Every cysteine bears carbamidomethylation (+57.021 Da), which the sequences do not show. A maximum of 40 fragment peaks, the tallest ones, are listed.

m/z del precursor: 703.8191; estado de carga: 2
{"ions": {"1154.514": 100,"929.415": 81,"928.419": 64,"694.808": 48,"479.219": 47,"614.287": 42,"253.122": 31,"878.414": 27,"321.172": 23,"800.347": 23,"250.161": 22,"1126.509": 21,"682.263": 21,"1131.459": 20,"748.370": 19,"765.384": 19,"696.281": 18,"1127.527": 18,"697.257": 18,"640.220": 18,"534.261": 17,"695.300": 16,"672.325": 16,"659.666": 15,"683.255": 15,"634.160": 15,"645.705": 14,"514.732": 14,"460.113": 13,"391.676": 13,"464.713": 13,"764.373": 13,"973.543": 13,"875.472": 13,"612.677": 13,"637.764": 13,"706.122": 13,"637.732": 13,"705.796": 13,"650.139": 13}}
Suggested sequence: SASRPDWQPEPH - tentative
Precursor neutral mass: 1405.624 Da
Fragment annotation: 391.676 -> b7-H2O²⁺, 464.713 -> b8²⁺, 479.219 -> y4, 614.287 -> b6, 694.808 -> precursor-H2O²⁺, 695.300 -> precursor-NH3²⁺, 928.419 -> b8, 1154.514 -> b10

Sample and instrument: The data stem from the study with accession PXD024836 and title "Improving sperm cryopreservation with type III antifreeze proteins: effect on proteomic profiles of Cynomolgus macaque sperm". Sample details: organism: Macaca fascicularis; material: sperm. Enzymatic digestion was performed using trypsin. Spectrometer: timsTOF Pro.